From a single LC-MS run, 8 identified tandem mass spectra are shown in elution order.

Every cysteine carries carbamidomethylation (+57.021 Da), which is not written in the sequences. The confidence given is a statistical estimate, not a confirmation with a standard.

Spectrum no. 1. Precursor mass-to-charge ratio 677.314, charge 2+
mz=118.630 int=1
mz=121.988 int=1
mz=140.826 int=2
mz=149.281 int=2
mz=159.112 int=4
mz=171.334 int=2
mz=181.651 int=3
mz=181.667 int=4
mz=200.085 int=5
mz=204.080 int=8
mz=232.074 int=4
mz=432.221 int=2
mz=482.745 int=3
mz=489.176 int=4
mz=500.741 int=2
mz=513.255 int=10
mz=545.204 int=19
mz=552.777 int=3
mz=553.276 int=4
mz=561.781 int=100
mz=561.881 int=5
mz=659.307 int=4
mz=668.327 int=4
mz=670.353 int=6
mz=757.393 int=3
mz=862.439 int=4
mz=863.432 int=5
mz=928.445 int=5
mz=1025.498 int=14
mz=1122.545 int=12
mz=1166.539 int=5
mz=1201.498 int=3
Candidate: CAPPGNSPTPAER (very likely)
Modifications: only the fixed ones
Chemical formula: C55H88N18O20S
Bond coverage: 5 of 12
Identified fragments: 670.353 = y6 | 757.393 = y7 +S | 928.445 = y9 +GN | 1025.498 = y10 +P | 513.255 = y10 2+ | 1122.545 = y11 +P | 561.781 = y11 2+ | 232.074 = b2 +CA | 552.777 = y11-H2O 2+ | 553.276 = y11-NH3 2+ | 204.080 = a2

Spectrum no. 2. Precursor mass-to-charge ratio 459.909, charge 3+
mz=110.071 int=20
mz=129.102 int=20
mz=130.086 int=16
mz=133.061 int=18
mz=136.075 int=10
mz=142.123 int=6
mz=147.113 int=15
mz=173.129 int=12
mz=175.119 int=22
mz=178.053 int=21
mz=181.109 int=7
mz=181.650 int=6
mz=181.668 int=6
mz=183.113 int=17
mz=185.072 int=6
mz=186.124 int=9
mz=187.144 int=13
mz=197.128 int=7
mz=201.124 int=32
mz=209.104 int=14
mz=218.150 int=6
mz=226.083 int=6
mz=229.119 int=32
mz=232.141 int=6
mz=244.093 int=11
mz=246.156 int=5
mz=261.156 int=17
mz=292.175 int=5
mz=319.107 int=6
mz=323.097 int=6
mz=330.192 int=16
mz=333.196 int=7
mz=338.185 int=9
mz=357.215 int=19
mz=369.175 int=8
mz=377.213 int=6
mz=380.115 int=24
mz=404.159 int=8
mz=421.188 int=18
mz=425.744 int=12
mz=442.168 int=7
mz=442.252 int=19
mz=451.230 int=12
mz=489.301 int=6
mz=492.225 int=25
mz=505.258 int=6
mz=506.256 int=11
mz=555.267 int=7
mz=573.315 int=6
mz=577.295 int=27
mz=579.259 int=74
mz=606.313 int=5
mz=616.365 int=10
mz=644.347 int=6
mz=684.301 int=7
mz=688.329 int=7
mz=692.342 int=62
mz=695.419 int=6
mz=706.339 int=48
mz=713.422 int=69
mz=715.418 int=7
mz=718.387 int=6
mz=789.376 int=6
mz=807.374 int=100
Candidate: DQNVAHPPASTIK (very likely)
Modifications: none
Chemical formula: C59H96N18O20
Bond coverage: 5 of 12
Identified fragments: 147.113 = y1 +K | 616.365 = y6 | 713.422 = y7 +P | 357.215 = y7 2+ | 425.744 = y8 2+ +H | 244.093 = b2 +DQ | 129.102 = y1-H2O | 130.086 = y1-NH3 | 226.083 = b2-H2O | 110.071 = imm(H)
Probable co-eluting peptide: IDISACNK (2+), giving 229.119 = b2 | 261.156 = y2 | 421.188 = y3 | 492.225 = y4 | 579.259 = y5 | 692.342 = y6 | 807.374 = y7

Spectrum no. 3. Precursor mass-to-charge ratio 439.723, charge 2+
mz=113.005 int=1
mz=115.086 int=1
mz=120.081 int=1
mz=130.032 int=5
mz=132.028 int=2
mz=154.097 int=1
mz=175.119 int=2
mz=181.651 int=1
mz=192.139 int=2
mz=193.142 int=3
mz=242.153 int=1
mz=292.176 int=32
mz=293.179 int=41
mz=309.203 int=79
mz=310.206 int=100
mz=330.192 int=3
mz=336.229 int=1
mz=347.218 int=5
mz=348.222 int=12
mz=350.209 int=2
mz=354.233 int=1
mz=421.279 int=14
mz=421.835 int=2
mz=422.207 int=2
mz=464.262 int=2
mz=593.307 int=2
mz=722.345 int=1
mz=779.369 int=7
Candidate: VGEEAAFR (very likely)
Modifications: none
Chemical formula: C38H59N11O13
Bond coverage: 5 of 7
Identified fragments: 175.119 = y1 +R | 464.262 = y4 +AAF | 593.307 = y5 +E | 722.345 = y6 +E | 779.369 = y7 +G | 120.081 = imm(F)

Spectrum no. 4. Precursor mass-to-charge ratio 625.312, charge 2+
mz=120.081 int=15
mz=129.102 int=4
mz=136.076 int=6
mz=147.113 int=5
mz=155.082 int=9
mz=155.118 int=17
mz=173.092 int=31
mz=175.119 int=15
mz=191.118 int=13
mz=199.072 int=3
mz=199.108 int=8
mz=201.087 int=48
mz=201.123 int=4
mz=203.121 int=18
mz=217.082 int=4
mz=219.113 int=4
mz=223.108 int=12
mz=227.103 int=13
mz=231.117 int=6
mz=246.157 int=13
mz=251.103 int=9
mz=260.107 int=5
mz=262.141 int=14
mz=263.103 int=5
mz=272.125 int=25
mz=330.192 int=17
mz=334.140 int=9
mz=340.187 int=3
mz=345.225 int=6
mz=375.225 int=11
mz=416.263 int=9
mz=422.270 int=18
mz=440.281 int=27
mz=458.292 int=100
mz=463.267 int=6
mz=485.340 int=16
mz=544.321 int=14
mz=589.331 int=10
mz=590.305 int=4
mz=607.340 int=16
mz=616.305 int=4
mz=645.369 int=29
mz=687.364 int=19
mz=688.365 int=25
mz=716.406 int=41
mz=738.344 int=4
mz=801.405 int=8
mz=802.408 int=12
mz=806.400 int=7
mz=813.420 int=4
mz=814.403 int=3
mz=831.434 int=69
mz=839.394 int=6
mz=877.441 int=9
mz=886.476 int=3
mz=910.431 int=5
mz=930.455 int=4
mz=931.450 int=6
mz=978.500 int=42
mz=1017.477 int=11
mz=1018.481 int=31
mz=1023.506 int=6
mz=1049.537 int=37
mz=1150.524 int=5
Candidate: AEAFDATQAVAR (near certain)
Modifications: none
Chemical formula: C53H84N16O19
Bond coverage: 10 of 11
Identified fragments: 175.119 = y1 +R | 246.157 = y2 +A | 345.225 = y3 +V | 416.263 = y4 +A | 544.321 = y5 +Q | 645.369 = y6 +T | 716.406 = y7 +A | 831.434 = y8 +D | 978.500 = y9 +F | 1049.537 = y10 +A | 201.087 = b2 +AE | 272.125 = b3 +A | 813.420 = y8-H2O | 814.403 = y8-NH3 | 173.092 = a2 | 616.305 = precursor-H2O 2+ | 191.118 = int. AF-CO | 219.113 = int. AF | 263.103 = int. FD | 334.140 = int. AFD | 120.081 = imm(F)
Probable co-eluting peptide: VMSENPACIAR (2+), giving 231.117 = b2 | 590.305 = y5 | 687.364 = y6 | 801.405 = y7 | 1017.477 = y9

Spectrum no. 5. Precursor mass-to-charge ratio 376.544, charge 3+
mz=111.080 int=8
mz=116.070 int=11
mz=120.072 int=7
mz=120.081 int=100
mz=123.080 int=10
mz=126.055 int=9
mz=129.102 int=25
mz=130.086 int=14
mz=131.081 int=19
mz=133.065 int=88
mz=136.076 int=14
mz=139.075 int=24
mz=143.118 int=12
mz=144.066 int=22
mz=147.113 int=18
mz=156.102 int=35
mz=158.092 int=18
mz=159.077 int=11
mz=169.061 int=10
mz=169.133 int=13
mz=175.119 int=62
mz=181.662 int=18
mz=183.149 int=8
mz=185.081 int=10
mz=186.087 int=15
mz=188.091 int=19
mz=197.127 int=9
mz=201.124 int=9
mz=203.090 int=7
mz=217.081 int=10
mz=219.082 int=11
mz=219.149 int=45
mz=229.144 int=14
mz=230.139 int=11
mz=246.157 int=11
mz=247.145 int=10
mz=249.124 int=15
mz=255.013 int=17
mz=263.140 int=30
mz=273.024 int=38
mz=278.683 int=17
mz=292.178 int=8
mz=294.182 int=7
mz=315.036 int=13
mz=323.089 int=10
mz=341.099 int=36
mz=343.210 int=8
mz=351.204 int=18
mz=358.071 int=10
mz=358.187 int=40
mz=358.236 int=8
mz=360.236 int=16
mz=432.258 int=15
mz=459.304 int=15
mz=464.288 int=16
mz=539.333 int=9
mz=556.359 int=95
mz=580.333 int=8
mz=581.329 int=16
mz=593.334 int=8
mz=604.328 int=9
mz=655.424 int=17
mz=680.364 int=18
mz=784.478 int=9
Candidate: ASGQEVPVGKR (near certain)
Modifications: none
Chemical formula: C47H82N16O16
Bond coverage: 7 of 10
Identified fragments: 175.119 = y1 +R | 360.236 = y3 +GK | 459.304 = y4 +V | 556.359 = y5 +P | 278.683 = y5 2+ | 655.424 = y6 +V | 784.478 = y7 +E | 159.077 = b2 +AS | 158.092 = y1-NH3 | 343.210 = y3-NH3 | 539.333 = y5-NH3 | 131.081 = a2
Probable co-eluting peptide: ASELGFK (2+), giving 147.113 = y1 | 294.182 = y2 | 351.204 = y3 | 464.288 = y4 | 593.334 = y5 | 680.364 = y6

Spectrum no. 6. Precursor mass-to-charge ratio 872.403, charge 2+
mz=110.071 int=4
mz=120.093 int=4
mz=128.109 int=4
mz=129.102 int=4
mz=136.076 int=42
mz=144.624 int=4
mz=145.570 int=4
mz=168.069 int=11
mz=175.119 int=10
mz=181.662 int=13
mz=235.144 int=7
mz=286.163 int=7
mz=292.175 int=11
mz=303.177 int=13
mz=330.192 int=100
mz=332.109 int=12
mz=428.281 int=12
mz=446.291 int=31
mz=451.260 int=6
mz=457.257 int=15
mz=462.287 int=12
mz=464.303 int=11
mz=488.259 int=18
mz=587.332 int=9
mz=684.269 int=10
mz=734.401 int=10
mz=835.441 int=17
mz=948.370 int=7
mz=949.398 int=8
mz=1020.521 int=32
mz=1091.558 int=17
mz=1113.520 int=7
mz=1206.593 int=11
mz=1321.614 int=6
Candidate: TGYTDDAGQTFVGAANR (near certain)
Modifications: none
Chemical formula: C73H110N22O28
Bond coverage: 9 of 16
Identified fragments: 175.119 = y1 +R | 488.259 = y5 | 587.332 = y6 +V | 734.401 = y7 +F | 835.441 = y8 +T | 1020.521 = y10 +GQ | 1091.558 = y11 +A | 1206.593 = y12 +D | 1321.614 = y13 +D | 332.109 = int. TDD | 136.076 = imm(Y)

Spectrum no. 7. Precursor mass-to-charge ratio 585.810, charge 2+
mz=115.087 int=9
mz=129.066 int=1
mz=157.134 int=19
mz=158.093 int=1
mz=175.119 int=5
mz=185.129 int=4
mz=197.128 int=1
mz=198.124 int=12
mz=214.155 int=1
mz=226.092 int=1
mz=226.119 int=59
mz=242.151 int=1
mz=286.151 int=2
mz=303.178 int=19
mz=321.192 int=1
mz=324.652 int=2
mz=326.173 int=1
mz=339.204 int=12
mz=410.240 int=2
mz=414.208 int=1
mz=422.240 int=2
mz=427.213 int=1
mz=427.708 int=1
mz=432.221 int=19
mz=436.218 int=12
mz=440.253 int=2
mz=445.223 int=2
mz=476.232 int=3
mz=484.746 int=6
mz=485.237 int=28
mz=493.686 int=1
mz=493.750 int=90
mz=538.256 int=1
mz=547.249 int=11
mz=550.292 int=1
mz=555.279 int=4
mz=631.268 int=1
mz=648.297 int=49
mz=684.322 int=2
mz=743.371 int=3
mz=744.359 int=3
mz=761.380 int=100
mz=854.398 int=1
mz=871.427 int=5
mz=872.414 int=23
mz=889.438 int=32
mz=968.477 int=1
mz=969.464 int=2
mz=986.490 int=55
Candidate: ALPQLTDEQR (near certain)
Modifications: none
Chemical formula: C49H83N15O18
Bond coverage: 9 of 9
Identified fragments: 175.119 = y1 +R | 303.178 = y2 +Q | 432.221 = y3 +E | 547.249 = y4 +D | 648.297 = y5 +T | 324.652 = y5 2+ | 761.380 = y6 +L | 889.438 = y7 +Q | 445.223 = y7 2+ | 986.490 = y8 +P | 493.750 = y8 2+ | 550.292 = y9 2+ +L | 185.129 = b2 +AL | 410.240 = b4 +PQ | 158.093 = y1-NH3 | 286.151 = y2-NH3 | 414.208 = y3-H2O | 631.268 = y5-NH3 | 743.371 = y6-H2O | 744.359 = y6-NH3 | 871.427 = y7-H2O | 872.414 = y7-NH3 | 436.218 = y7-H2O 2+ | 968.477 = y8-H2O | 969.464 = y8-NH3 | 484.746 = y8-H2O 2+ | 485.237 = y8-NH3 2+ | 157.134 = a2 | 198.124 = int. PQ-CO | 214.155 = int. QL-CO | 226.119 = int. PQ | 242.151 = int. QL | 339.204 = int. LPQ | 440.253 = int. PQLT | 555.279 = int. PQLTD | 684.322 = int. PQLTDE

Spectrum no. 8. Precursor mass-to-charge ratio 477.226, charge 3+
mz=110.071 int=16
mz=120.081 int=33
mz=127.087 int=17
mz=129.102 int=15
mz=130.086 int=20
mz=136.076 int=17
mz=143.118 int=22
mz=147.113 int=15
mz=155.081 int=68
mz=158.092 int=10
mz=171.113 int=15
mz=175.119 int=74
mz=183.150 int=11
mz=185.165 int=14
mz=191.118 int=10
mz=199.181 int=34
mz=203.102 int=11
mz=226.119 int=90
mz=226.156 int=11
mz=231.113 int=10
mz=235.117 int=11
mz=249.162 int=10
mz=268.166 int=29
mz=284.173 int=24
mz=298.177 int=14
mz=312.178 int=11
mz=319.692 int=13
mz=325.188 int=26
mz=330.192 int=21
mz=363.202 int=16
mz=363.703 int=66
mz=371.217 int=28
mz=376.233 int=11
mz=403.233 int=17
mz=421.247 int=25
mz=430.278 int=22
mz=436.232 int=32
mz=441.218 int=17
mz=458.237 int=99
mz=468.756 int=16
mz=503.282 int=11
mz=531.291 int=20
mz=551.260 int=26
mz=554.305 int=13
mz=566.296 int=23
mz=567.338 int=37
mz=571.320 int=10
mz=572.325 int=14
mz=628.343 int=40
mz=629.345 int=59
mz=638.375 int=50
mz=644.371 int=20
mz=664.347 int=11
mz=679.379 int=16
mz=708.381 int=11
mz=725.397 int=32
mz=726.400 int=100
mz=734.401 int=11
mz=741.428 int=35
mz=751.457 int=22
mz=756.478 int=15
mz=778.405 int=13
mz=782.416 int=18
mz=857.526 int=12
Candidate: GAPHM(ox)AANLDFNR (very likely)
Modifications: oxidation on M5
Chemical formula: C60H92N20O19S
Bond coverage: 5 of 12
Identified fragments: 175.119 = y1 +R | 436.232 = y3 +FN | 551.260 = y4 +D | 664.347 = y5 +L | 226.119 = b3 +GAP | 158.092 = y1-NH3 | 110.071 = imm(H) | 120.081 = imm(F)
Probable co-eluting peptide: LLPGLPADR (2+), giving 458.237 = y4 | 571.320 = y5 | 628.343 = y6 | 725.397 = y7

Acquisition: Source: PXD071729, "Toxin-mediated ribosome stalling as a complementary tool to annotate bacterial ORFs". The specimen is from Mycobacterium tuberculosis H37Rv. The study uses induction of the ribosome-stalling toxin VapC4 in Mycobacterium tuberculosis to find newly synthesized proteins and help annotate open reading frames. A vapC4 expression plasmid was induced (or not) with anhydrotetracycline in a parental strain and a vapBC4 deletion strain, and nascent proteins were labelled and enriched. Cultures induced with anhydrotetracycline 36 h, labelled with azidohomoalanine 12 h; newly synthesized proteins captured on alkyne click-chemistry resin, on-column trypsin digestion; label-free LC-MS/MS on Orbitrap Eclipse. The proteins had been digested by trypsin. The mass spectrometer was Orbitrap Eclipse.